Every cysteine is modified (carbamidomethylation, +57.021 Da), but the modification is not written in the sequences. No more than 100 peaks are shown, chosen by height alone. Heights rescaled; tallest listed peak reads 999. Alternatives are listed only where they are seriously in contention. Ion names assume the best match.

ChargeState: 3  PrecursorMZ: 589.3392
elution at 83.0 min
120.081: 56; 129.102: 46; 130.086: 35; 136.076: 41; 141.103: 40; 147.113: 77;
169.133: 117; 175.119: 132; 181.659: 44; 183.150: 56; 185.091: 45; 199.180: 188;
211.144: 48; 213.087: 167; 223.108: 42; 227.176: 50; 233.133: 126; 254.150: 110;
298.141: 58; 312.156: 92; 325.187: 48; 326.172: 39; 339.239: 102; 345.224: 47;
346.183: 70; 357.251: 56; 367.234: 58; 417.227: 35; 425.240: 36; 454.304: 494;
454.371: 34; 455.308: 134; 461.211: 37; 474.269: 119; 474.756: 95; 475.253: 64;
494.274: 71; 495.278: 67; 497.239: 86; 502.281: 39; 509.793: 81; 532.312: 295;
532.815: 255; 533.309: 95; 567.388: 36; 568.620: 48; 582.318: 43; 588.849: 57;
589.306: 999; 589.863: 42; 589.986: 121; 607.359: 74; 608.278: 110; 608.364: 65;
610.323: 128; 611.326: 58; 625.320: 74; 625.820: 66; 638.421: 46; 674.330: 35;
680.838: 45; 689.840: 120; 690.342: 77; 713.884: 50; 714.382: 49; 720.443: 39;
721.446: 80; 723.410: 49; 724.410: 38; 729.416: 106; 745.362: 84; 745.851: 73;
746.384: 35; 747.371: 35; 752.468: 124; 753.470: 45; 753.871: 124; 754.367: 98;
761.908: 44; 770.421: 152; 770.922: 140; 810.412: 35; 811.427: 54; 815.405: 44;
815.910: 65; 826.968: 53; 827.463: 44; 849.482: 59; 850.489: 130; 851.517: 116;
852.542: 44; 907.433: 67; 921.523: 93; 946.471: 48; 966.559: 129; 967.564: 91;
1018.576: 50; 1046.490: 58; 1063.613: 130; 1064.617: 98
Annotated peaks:
* 147.113 = y1
* 729.416 = y7
* 713.884 = y13²⁺
* 770.421 = y14²⁺
* 826.968 = y15²⁺
* 227.176 = b2
* 454.304 = b4
* 129.102 = y1-H2O
* 130.086 = y1-NH3
* 761.908 = y14-NH3²⁺
* 345.224 = b6-H2O²⁺
* 199.180 = a2
* 455.308 = b4 iso1
* 714.382 = y13²⁺ iso1
* 770.922 = y14²⁺ iso1
* 827.463 = y15²⁺ iso1
Assignment: LLINRPAMQPVDLTGK [99%]
Chemical formula: C78H136N22O22S
Theoretical neutral mass: 1764.9920 Da
Matched intensity: 19%
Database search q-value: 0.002
Protein match: Fatty acyl-CoA reductase Rv0547c (Rv0547c, O06413)
Position in protein: 26-41
Organism: Mycobacterium tuberculosis
Precursor neutral mass: 1764.996 Da

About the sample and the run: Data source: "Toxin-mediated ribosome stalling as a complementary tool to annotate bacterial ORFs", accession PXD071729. Sample organism: Mycobacterium tuberculosis H37Rv. enzyme=trypsin. Which instrument? Orbitrap Eclipse.